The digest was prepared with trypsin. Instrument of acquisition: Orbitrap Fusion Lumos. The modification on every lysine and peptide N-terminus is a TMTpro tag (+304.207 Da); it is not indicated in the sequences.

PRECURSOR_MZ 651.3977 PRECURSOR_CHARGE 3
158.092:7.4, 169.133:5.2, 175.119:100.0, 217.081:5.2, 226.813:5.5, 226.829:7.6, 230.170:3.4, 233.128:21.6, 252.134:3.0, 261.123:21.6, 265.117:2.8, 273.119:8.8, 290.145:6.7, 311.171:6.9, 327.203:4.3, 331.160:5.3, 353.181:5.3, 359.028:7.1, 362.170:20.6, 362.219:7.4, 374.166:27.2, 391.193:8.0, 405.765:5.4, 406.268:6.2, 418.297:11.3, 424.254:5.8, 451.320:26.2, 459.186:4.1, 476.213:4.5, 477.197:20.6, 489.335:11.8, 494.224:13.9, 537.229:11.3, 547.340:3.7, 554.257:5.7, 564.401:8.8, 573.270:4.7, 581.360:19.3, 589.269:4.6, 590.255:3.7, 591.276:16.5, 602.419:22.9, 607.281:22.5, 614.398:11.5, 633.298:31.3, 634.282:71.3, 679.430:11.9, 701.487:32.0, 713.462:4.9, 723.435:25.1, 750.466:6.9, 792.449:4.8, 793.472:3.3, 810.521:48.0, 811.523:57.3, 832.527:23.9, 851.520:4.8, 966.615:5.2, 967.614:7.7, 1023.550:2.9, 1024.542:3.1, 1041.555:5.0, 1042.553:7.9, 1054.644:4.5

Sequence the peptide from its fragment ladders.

Precursor at m/z 651.3977 and 3+, hence neutral mass 1951.171 Da.

For the y series, read from the C-terminus and start from water plus a proton (19.018):
y1 451.320: +432.302 = K(+304.21)
y2 564.401: +113.081 = L/I
y3 679.430: +115.029 = D
y4 750.466: +71.036 = A
y5 851.520: +101.054 = T
Last y -> MH+ (whole peptide): 1100.66 = a gap (residues unknown)

b series | from N-terminus | start H+ (1.007):
b2 489.335: +488.328 = a gap, perhaps A + L/I, after taking off the terminal +304.21
b3 602.419: +113.084 = L/I
b4 701.487: +99.068 = V
b5 832.527: +131.040 = M

Given the precursor mass, the b ion at 832.527 and the y ion at 851.520 break bonds that are 269.14 apart: a gap (residues unknown)

The steps fix <488.328>LVM<269.14>TADLK, where a mass stands for residues that they leave open. L stands for leucine or isoleucine, which have the same mass.

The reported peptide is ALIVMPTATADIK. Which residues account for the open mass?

[TMTpro]-AL weighs 488.328, for the gap of 488.328.
PTA weighs 269.138, for the gap of 269.14.
Whole peptide: calculated 1951.167 Da, measured 1951.171.

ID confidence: secure
Annotation: 451.320 is y1; 489.335 is b2; 564.401 is y2; 602.419 is b3; 679.430 is y3; 701.487 is b4; 750.466 is y4; 832.527 is b5; 851.520 is y5
Probable co-eluting peptide: LYAASSSGVPVNLLVR/3 at m/z 650.72, with 175.119 is y1; 581.360 is b2; 614.398 is y5; 713.462 is y6; 723.435 is b4; 810.521 is y7; 966.615 is y9; 1041.555 is b8